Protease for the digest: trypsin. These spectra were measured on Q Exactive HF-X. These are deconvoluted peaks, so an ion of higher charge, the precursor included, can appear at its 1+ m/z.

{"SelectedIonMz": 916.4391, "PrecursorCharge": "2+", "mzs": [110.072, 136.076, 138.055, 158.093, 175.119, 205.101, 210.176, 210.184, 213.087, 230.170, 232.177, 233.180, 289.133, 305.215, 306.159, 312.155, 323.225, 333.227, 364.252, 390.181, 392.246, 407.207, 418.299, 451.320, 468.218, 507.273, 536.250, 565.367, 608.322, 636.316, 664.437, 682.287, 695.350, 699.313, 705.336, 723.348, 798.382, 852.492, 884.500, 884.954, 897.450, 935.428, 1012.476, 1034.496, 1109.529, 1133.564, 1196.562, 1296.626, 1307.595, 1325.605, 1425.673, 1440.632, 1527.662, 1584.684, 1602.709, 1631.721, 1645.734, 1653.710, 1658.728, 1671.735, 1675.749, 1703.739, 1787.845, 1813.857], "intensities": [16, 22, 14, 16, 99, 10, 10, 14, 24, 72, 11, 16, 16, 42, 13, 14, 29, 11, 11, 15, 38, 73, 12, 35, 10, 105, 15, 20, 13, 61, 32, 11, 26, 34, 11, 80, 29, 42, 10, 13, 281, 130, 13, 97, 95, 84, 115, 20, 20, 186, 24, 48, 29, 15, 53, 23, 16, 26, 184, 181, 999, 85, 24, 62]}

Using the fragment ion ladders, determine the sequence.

In neutral form, the 2+ precursor at m/z 916.4391 has a mass of 1830.864 Da.

In the y series, reading runs from the C-terminus and begins at water plus a proton (19.018):
y1 175.119: +156.101 = R
y2 306.159: +131.040 = M
y3 407.207: +101.048 = T
y4 536.250: +129.043 = E
y5 699.313: +163.063 = Y
y6 798.382: +99.069 = V
y7 897.450: +99.068 = V
y8 1012.476: +115.026 = D
y9 1109.529: +97.053 = P
y10 1196.562: +87.033 = S
y11 1325.605: +129.043 = E
y12 1440.632: +115.027 = D
End of the y ladder to MH+: 391.24 = S with the terminal +304.21

b series | from N-terminus | start H+ (1.007):
b1 392.246: +391.239 = S with the terminal +304.21
b2 507.273: +115.027 = D
b3 636.316: +129.043 = E
b4 723.348: +87.032 = S
b6 935.428: +212.080 = a mass that would fit D + P
b7 1034.496: +99.068 = V
b8 1133.564: +99.068 = V
b9 1296.626: +163.062 = Y
b10 1425.673: +129.047 = E
Between the last b ion and the whole peptide (MH+ - H2O): 388.19 = unidentified residues

The match is (tmtpro)-SDESPDVVYETMR (calculated mass 1830.863 Da).

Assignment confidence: very high, 99%
Labelled peaks: 136.076: Y immonium, 158.093: y(1)-NH3, 175.119: y(1), 213.087: internal PD, 289.133: y(2)-NH3, 305.215: cleaved tag, 306.159: y(2), 312.155: internal PDV, 364.252: a(1), 390.181: y(3)-NH3, 392.246: b(1), 407.207: y(3), 507.273: b(2), 536.250: y(4), 608.322: a(3), 636.316: b(3), 682.287: y(5)-NH3, 695.350: a(4), 699.313: y(5), 705.336: b(4)-H2O, 723.348: b(4), 798.382: y(6), 897.450: y(7), 935.428: b(6), 1012.476: y(8), 1034.496: b(7), 1109.529: y(9), 1133.564: b(8), 1196.562: y(10), 1296.626: b(9), 1307.595: y(11)-H2O, 1325.605: y(11), 1425.673: b(10), 1440.632: y(12)